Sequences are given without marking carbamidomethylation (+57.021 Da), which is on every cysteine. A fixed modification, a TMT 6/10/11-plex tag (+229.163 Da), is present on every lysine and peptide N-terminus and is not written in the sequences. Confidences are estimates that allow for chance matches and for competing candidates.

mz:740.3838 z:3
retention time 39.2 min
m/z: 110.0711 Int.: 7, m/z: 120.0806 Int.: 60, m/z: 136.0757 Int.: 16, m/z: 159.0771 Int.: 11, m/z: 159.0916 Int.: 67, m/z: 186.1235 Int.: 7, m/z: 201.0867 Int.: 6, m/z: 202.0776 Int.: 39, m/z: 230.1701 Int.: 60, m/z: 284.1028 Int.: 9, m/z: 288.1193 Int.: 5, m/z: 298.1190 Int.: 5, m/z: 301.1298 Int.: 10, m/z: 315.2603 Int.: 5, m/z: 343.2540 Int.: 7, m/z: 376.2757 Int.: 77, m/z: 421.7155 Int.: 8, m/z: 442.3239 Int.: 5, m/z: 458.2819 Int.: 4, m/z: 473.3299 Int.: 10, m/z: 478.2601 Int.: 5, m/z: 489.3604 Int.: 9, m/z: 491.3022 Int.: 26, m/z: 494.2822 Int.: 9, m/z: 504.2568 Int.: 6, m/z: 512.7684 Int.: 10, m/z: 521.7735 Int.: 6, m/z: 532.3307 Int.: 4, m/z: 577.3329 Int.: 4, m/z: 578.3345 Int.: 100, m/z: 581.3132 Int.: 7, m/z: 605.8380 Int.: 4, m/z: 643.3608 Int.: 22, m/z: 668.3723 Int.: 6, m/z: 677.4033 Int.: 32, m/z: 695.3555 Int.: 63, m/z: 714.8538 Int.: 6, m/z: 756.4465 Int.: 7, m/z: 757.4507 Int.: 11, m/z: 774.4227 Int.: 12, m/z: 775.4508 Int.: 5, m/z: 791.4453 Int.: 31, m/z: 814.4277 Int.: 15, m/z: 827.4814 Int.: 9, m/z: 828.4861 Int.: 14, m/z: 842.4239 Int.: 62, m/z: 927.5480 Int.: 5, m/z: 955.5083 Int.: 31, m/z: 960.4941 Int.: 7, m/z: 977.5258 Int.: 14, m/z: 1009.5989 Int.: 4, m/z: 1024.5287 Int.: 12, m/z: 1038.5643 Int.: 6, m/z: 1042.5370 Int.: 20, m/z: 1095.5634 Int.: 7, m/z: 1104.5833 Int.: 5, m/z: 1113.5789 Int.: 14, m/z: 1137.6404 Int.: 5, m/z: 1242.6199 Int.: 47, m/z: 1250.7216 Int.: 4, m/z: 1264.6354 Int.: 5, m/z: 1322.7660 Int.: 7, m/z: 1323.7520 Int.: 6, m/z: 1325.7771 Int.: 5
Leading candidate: TYSNFLSAEWNVSDK (99%)
Molecular formula: C95[13C]8H153N21[15N]2O31; Calculated monoisotopic mass: 2218.1312 Da; Mass error: -0.7 ppm; Backbone bonds with an ion: 13 of 14; From protein: TonB-dependent receptor (EU348_08880, A0A411DLW0); Residues: 405-419; Observed mass: 2218.130 Da; Residues whose order the peaks leave open: T1-Y2
Peak assignments: 578.3345 (y3), 376.2757 (y1), 159.0916 (imm W), 695.3555 (b4), 842.4239 (b5), 230.1701 (cleaved tag), 120.0806 (imm F), 1242.6199 (b9), 677.4033 (y4), 955.5083 (b6), 791.4453 (y5), 491.3022 (y2), 1042.5370 (b7), 136.0757 (imm Y), 814.4277 (a5), 1113.5789 (b8), 977.5258 (y6), 774.4227 (y5-NH3), 1024.5287 (b7-H2O), 159.0771 (int(SA)), 301.1298 (int(WN)), 494.2822 (b2), 581.3132 (b3), 960.4941 (y6-NH3), 1095.5634 (b8-H2O), 201.0867 (int(AE)), 1264.6354 (y9), 288.1193 (int(SAE))

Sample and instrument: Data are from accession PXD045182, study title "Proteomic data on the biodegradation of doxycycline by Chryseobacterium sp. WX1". Sample from Chryseobacterium sp. P567. Conditions of this sample: strain: WX1; material: cells; time: 24 h; medium: doxycycline degradation medium. The peptides result from digestion with trypsin. Instrument: Orbitrap Exploris 480; fragmentation: HCD.